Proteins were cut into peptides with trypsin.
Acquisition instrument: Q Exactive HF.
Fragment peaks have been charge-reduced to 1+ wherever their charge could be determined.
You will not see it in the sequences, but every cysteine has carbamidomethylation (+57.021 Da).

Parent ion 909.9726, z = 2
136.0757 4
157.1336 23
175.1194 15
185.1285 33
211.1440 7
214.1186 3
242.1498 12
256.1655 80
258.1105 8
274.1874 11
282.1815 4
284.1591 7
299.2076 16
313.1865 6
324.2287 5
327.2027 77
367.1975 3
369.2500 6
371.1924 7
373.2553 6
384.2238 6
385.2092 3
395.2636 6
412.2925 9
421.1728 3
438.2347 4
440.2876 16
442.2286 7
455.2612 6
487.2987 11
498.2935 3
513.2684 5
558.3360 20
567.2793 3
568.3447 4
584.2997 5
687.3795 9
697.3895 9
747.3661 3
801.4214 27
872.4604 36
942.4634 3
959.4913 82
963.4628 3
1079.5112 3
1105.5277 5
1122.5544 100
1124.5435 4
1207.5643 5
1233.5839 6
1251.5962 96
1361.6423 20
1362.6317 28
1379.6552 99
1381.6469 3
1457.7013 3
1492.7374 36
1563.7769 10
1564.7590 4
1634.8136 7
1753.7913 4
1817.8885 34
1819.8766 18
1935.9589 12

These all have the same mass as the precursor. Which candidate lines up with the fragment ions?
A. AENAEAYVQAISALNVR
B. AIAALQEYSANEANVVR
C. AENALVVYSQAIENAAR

B fits best. Matched b and y fragment ions: 2 for A, 21 for B and 5 for C.

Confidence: confident
Assignments: 1122.55 [y10] | 1379.66 [y12] | 1251.60 [y11] | 959.49 [y9] | 256.17 [b3] | 327.20 [b4] | 1492.74 [y13] | 872.46 [y8] | 185.13 [b2] | 1362.63 [y12-17] | 801.42 [y7] | 157.13 [a2] | 558.34 [y5] | 1361.64 [y12-18] | 299.21 [a4] | 440.29 [b5] | 175.12 [y1] | 242.15 [internal-LQ] | 487.30 [y4] | 274.19 [y2] | 1563.78 [y14] | 412.29 [a5] | 697.39 [b7] | 687.38 [y6] | 258.11 [internal-QE] | 371.19 [internal-LQE] | 442.23 [internal-ALQE] | 1634.81 [y15] | 1233.58 [y11-18] | 313.19 [internal-ALQ] | 369.25 [internal-IAAL] | 384.22 [internal-AALQ] | 373.26 [y3] | 1105.53 [y10-17] | 568.34 [b6] | 136.08 [Imm-Y] | 214.12 [internal-NV] | 421.17 [internal-QEY] | 942.46 [y9-17]